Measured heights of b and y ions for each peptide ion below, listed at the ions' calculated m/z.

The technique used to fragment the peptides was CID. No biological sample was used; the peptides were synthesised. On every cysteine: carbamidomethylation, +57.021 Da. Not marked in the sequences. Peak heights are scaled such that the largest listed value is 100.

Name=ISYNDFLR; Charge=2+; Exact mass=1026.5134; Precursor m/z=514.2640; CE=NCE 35
|Ion m/z|rel_int|Ion|
|---|---|---|
|175.12|6|y1|
|201.12|22|b2|
|288.20|8|y2|
|364.19|1|b3|
|414.21|23|y6++|
|435.27|15|y3|
|457.72|5|y7++|
|478.23|5|b4|
|550.30|15|y4|
|593.26|8|b5|
|664.34|29|y5|
|740.33|1|b6|
|827.40|100|y6|
|853.41|3|b7|
|914.44|43|y7|
$$$$

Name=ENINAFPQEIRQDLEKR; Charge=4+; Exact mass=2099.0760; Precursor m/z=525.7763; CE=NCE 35
|Ion m/z|rel_int|Ion|
|---|---|---|
|175.12|1|y1|
|244.09|1|b2|
|263.48|1|y6+++|
|273.17|1|y4++|
|303.21|2|y2|
|315.51|1|y7+++|
|353.21|1|y8+++|
|357.18|1|b3|
|396.22|1|y9+++|
|432.26|1|y3|
|438.91|4|y10+++|
|471.22|100|b4|
|471.26|100|y11+++|
|520.28|32|y12+++|
|529.31|2|y8++|
|542.26|1|b5|
|543.96|43|y13+++|
|545.34|1|y4|
|581.98|79|y14+++|
|593.83|2|y9++|
|619.67|14|y15+++|
|642.66|1|b16+++|
|656.84|1|b11++|
|657.69|6|y16+++|
|657.86|6|y10++|
|660.37|1|y5|
|689.33|1|b6|
|706.39|11|y11++|
|778.38|1|b13++|
|779.92|3|y12++|
|788.43|1|y6|
|815.44|1|y13++|
|899.44|1|b15++|
|914.44|1|b8|
|1156.56|1|b10|
$$$$

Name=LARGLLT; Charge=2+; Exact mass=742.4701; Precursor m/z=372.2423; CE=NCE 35
|Ion m/z|rel_int|Ion|
|---|---|---|
|120.07|21|y1|
|185.13|2|b2|
|199.63|1|b4++|
|233.15|8|y2|
|256.17|1|b5++|
|280.18|1|y5++|
|312.71|19|b6++|
|315.70|1|y6++|
|341.23|5|b3|
|346.23|1|y3|
|398.25|1|b4|
|403.26|1|y4|
|511.34|20|b5|
|559.36|5|y5|
|624.42|100|b6|
|630.39|2|y6|
$$$$

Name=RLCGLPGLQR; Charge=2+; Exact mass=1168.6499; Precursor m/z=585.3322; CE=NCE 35
|Ion m/z|rel_int|Ion|
|---|---|---|
|175.12|21|y1|
|270.19|4|b2|
|303.18|7|y2|
|342.21|1|y6++|
|349.19|1|b6++|
|377.71|5|b7++|
|416.26|6|y3|
|430.22|4|b3|
|434.25|4|b8++|
|473.28|5|y4|
|487.24|13|b4|
|498.28|6|b9++|
|507.28|5|y9++|
|570.34|53|y5|
|600.33|100|b5|
|683.42|6|y6|
|697.38|9|b6|
|740.44|21|y7|
|754.40|36|b7|
|867.49|53|b8|
|900.47|25|y8|
|995.55|69|b9|
|1013.56|40|y9|
$$$$

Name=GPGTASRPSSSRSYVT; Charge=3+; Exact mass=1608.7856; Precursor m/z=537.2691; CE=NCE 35
|Ion m/z|rel_int|Ion|
|---|---|---|
|155.08|2|b2|
|212.10|3|b3|
|219.13|1|y2|
|313.15|5|b4|
|313.17|5|y5++|
|314.16|2|b7++|
|362.69|1|b8++|
|384.19|4|b5|
|400.20|1|y7++|
|406.21|1|b9++|
|443.72|1|y8++|
|449.72|1|b10++|
|469.23|1|y4|
|471.22|2|b6|
|492.24|11|y9++|
|493.24|2|b11++|
|570.29|5|y10++|
|571.29|1|b12++|
|613.81|23|y11++|
|625.33|1|y5|
|627.32|1|b7|
|649.33|43|y12++|
|696.34|13|b14++|
|699.85|24|y13++|
|712.36|1|y6|
|724.37|1|b8|
|728.36|100|y14++|
|745.87|48|b15++|
|776.89|1|y15++|
|799.39|1|y7|
|811.41|1|b9|
|886.43|1|y8|
|898.44|1|b10|
|983.48|2|y9|
|985.47|1|b11|
$$$$

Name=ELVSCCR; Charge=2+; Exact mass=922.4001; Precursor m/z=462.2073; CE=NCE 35
|Ion m/z|rel_int|Ion|
|---|---|---|
|175.12|2|y1|
|243.13|9|b2|
|291.61|5|y4++|
|335.15|15|y2|
|341.14|36|y5++|
|342.20|7|b3|
|495.18|23|y3|
|582.21|100|y4|
|589.27|1|b5|
|681.28|19|y5|
|749.30|1|b6|
|794.36|1|y6|
$$$$

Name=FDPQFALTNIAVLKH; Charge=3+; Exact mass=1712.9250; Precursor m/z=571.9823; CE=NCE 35
|Ion m/z|rel_int|Ion|
|---|---|---|
|199.13|7|y3++|
|248.67|1|y4++|
|263.10|100|b2|
|284.17|6|y2|
|284.18|6|y5++|
|360.16|2|b3|
|397.26|6|y3|
|397.75|6|y7++|
|448.27|4|y8++|
|488.21|10|b4|
|496.32|10|y4|
|504.81|12|y9++|
|540.33|48|y10++|
|567.36|1|y5|
|613.87|42|y11++|
|635.28|10|b5|
|677.90|21|y12++|
|680.45|4|y6|
|706.32|6|b6|
|779.94|4|b14++|
|783.94|47|y14++|
|794.49|2|y7|
|819.40|3|b7|
|895.54|2|y8|
|920.45|1|b8|
|1008.62|1|y9|
|1034.49|1|b9|
|1079.66|1|y10|
|1147.58|1|b10|
|1218.62|1|b11|
|1226.73|1|y11|
|1317.68|1|b12|
|1430.77|1|b13|
$$$$

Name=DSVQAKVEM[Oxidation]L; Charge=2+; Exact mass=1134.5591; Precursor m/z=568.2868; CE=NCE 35
|Ion m/z|rel_int|Ion|
|---|---|---|
|203.07|3|b2|
|279.14|26|y2|
|302.13|14|b3|
|315.17|3|b6++|
|318.18|1|y5++|
|353.69|1|y6++|
|364.70|1|b7++|
|408.18|18|y3|
|417.72|8|y7++|
|429.22|2|b8++|
|430.19|15|b4|
|467.26|39|y8++|
|501.23|32|b5|
|502.74|100|b9++|
|507.25|18|y4|
|510.77|3|y9++|
|629.33|10|b6|
|635.34|42|y5|
|706.38|70|y6|
|728.39|28|b7|
|834.44|74|y7|
|857.44|48|b8|
|933.51|5|y8|
|1004.47|11|b9|
$$$$

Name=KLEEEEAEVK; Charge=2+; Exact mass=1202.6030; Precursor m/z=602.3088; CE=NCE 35
|Ion m/z|rel_int|Ion|
|---|---|---|
|242.19|6|b2|
|246.18|43|y2|
|288.16|1|y5++|
|371.23|6|b3|
|375.22|2|y3|
|415.20|1|b7++|
|446.26|19|y4|
|481.72|1|y8++|
|500.27|5|b4|
|529.26|1|b9++|
|538.26|4|y9++|
|575.30|12|y5|
|629.31|3|b5|
|704.35|17|y6|
|758.36|15|b6|
|829.39|7|b7|
|833.39|32|y7|
|958.44|100|b8|
|962.43|71|y8|
|1057.50|37|b9|
|1075.52|77|y9|
$$$$

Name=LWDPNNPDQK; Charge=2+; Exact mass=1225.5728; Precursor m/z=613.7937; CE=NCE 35
|Ion m/z|rel_int|Ion|
|---|---|---|
|275.17|12|y2|
|300.17|34|b2|
|301.15|5|y5++|
|358.17|1|y6++|
|390.20|1|y3|
|406.70|3|y7++|
|415.20|44|b3|
|464.21|9|y8++|
|487.25|23|y4|
|512.25|1|b4|
|557.25|8|y9++|
|601.29|4|y5|
|626.29|2|b5|
|715.34|2|y6|
|740.34|15|b6|
|812.39|90|y7|
|837.39|1|b7|
|927.42|100|y8|
|952.42|26|b8|
|1080.47|3|b9|
|1113.50|1|y9|
$$$$

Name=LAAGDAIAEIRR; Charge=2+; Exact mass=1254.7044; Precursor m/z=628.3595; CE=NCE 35
|Ion m/z|rel_int|Ion|
|---|---|---|
|175.12|1|y1|
|185.13|2|b2|
|256.17|2|b3|
|313.19|1|b4|
|331.22|1|y2|
|379.24|2|y6++|
|414.76|100|y7++|
|428.21|5|b5|
|444.30|14|y3|
|472.27|4|y8++|
|499.25|7|b6|
|500.78|5|y9++|
|536.30|12|y10++|
|541.30|2|b11++|
|571.82|8|y11++|
|573.35|3|y4|
|612.34|4|b7|
|644.38|7|y5|
|683.37|1|b8|
|757.47|3|y6|
|812.41|4|b9|
|828.51|5|y7|
|925.50|1|b10|
|943.53|1|y8|
|1000.55|1|y9|
|1071.59|1|y10|
|1081.60|12|b11|
|1142.63|1|y11|
$$$$

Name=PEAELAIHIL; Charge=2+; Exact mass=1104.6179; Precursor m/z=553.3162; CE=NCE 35
|Ion m/z|rel_int|Ion|
|---|---|---|
|227.10|13|b2|
|245.19|7|y2|
|298.14|7|b3|
|340.23|1|y6++|
|382.24|19|y3|
|404.75|1|y7++|
|427.18|9|b4|
|431.23|100|b8++|
|440.27|3|y8++|
|487.77|81|b9++|
|495.33|8|y4|
|504.79|1|y9++|
|540.27|7|b5|
|566.37|10|y5|
|611.30|12|b6|
|679.45|10|y6|
|724.39|13|b7|
|808.49|7|y7|
|861.45|21|b8|
|879.53|28|y8|
|974.53|6|b9|
|1008.57|4|y9|
$$$$

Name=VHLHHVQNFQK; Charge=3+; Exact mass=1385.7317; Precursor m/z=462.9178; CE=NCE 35
|Ion m/z|rel_int|Ion|
|---|---|---|
|138.09|1|y2++|
|147.11|4|y1|
|237.13|42|b2|
|244.14|1|b4++|
|275.17|3|y2|
|312.67|13|b5++|
|350.22|18|b3|
|362.21|15|b6++|
|382.21|11|y6++|
|422.24|9|y3|
|426.24|6|b7++|
|450.74|56|y7++|
|483.26|15|b8++|
|487.28|17|b4|
|519.27|38|y8++|
|536.28|11|y4|
|556.79|22|b9++|
|575.81|100|y9++|
|620.82|31|b10++|
|624.34|15|b5|
|644.34|13|y10++|
|664.34|22|y5|
|723.40|3|b6|
|763.41|15|y6|
|851.46|1|b7|
|900.47|19|y7|
|965.51|1|b8|
|1037.53|1|y8|
|1112.57|1|b9|
$$$$